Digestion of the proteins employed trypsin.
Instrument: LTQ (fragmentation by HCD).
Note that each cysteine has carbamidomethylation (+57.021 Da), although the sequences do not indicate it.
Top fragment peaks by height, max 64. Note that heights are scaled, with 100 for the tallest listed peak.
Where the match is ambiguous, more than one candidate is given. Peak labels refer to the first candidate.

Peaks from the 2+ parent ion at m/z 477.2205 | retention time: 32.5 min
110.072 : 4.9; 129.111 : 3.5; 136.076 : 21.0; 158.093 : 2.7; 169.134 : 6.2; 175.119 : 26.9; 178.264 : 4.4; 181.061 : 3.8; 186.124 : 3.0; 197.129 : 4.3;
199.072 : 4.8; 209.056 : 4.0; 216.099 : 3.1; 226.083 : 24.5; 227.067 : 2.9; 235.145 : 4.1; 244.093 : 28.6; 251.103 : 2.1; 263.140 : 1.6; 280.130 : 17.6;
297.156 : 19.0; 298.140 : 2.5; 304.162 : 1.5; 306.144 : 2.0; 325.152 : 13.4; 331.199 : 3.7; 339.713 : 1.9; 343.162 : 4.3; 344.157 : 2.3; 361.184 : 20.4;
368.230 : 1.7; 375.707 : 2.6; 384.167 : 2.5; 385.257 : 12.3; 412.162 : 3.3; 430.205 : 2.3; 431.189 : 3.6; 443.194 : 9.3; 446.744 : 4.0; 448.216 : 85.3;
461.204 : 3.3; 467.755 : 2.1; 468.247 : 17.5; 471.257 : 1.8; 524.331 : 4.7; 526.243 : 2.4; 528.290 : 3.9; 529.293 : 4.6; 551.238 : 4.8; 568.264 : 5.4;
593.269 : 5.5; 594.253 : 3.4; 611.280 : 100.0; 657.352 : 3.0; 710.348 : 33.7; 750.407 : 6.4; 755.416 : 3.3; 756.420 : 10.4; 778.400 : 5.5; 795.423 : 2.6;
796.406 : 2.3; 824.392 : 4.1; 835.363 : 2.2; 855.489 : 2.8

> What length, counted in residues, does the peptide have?
Its length is 8 residues.

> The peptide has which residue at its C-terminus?
Arginine [R].

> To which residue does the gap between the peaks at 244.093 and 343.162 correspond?
The peaks are 99.069 apart, matching valine (V) with residue mass 99.068.

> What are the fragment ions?
136.08 is imm Y, 158.09 is y_1-NH3, 175.12 is y_1, 216.10 is a_2, 226.08 is b_2-H2O, 227.07 is b_2-NH3, 235.15 is internal VY-CO, 244.09 is b_2, 251.10 is internal YS, 263.14 is internal VY, 304.16 is y_2, 306.14 is y_5++, 325.15 is b_3-H2O, 343.16 is b_3, 344.16 is y_3-NH3, 361.18 is y_3, 430.21 is y_4-H2O, 431.19 is y_4-NH3, 448.22 is y_4, 593.27 is y_5-H2O, 594.25 is y_5-NH3, 611.28 is y_5, 710.35 is y_6, 824.39 is y_7

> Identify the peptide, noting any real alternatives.
ENVYSGER (almost certain)

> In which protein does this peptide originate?
dTDP-glucose 4,6-dehydratase (rffB, Q2KA19), residues 337 to 344.

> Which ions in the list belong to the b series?
b2 and b3.

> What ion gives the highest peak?
It is y_5 at m/z 611.280: the last 5 residues (YSGER), charge 1+.

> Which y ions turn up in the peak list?
y1, y2, y3, y4, y5, y6 and y7.